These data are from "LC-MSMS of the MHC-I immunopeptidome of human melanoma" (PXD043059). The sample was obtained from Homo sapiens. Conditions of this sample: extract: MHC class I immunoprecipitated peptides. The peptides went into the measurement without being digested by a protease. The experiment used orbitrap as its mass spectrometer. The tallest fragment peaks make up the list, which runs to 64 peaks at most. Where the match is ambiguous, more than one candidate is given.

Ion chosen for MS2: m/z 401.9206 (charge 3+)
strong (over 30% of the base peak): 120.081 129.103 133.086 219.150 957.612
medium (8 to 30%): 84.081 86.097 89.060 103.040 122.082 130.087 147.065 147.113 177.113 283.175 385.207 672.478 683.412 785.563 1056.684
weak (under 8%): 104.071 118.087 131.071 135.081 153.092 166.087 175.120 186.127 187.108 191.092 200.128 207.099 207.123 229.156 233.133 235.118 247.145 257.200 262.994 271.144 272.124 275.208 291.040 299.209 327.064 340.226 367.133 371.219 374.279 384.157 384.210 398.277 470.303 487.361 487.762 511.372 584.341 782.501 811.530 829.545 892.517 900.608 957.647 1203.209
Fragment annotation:
147.113,y1 +K
275.208,y2 +K
374.279,y3 +V
487.361,y4 +I
672.478,y6 +GK
785.563,y7 +L
957.612,y9 +GD
1056.684,y10 +V
247.145,b2 +FV
129.103,y1-H2O
130.087,y1-NH3
257.200,y2-H2O
470.303,y9-H2O++
219.150,a2
272.124,internal-VGD
299.209,internal-LGK
385.207,internal-VGDL
398.277,internal-GKIV
84.081,Imm-K-NH3
86.097,Imm-L/I
120.081,Imm-F
Suggested sequence: FVGDLGKIVKK
Chance of being right: 99%
Modifications: none | Molecular formula: C57H98N14O14 | Precursor mass error: +1.1 ppm | Cleavages seen: 8 of 10 | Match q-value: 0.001 | Protein match: Antizyme inhibitor 1 (AZIN1, O14977) | Precursor neutral mass: 1202.740 Da